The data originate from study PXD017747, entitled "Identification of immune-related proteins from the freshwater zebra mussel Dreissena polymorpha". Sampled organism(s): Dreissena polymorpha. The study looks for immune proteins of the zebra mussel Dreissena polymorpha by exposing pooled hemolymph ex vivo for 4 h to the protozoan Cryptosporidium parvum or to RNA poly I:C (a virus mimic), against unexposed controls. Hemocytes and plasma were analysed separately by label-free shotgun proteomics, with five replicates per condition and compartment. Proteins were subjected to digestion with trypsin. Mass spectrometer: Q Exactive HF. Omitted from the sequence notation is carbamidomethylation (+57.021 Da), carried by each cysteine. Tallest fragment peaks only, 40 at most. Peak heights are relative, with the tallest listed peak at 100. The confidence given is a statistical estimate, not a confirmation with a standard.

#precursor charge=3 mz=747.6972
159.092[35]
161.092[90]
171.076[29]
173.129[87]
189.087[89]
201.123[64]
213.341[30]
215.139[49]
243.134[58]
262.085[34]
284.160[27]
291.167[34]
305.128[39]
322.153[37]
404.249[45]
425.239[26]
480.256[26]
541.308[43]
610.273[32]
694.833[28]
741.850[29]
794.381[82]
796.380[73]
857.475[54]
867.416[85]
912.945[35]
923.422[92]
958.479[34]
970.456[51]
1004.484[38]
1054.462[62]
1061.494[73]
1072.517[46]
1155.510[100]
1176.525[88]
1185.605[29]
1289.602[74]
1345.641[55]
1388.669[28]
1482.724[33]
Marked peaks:
* 161.092 = a2
* 171.076 = b2-H2O
* 189.087 = b2
* 284.160 = b3-H2O
* 291.167 = y3
* 404.249 = y4
* 541.308 = y5
* 741.850 = y13++
* 912.945 = y17++
* 958.479 = y9
* 970.456 = y18++
* 1004.484 = b19++
* 1061.494 = y20-H2O++
* 1072.517 = y10
* 1185.605 = y11
* 1345.641 = y12
First choice: TSLN[Deamidated]GTLAHCINSGCLHLGSK (prob. 0.99)
Molecular formula: C92H153N29O32S2
Monoisotopic mass: 2240.0678 Da
Error: +0.9 ppm
Intensity explained: 36%
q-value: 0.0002
Protein match: Arginine kinase (DPMN_045310, A0A9D4I1A3)
Protein positions: 449-469
Organism: Dreissena polymorpha
Observed mass: 2240.070 Da